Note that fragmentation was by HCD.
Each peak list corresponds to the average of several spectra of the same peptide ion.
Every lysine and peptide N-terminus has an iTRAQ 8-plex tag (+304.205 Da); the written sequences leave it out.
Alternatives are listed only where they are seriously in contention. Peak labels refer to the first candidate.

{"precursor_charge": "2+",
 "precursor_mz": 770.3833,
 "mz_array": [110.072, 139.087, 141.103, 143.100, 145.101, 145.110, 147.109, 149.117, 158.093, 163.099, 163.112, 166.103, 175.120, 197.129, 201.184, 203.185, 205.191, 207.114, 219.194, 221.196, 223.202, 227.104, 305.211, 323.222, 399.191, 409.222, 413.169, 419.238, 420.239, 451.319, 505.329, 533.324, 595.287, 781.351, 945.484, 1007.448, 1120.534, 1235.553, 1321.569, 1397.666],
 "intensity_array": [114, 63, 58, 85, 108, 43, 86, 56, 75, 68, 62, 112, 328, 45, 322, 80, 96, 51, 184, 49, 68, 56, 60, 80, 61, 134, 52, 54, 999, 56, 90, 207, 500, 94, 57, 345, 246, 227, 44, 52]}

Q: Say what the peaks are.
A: 175.120 [y1] | 409.222 [y3] | 595.287 [y5] | 781.351 [y7] | 1007.448 [y9] | 1120.534 [y10] | 420.239 [b1] | 533.324 [b2] | 945.484 [b6] | 158.093 [y1-NH3] | 505.329 [a2] | 227.104 [PE internal] | 413.169 [PEAD internal] | 305.211 [tag ion]

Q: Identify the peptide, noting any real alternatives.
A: DLPEADGESFR, probability 0.99

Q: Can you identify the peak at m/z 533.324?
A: m/z 533.324, ion b2, the first 2 residues (DL), charge 1+.

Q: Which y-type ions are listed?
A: y1, y3, y5, y7, y9 and y10.

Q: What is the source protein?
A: Uncharacterized electron transport protein YkgF (ykgF, P77536), residues 451 to 461.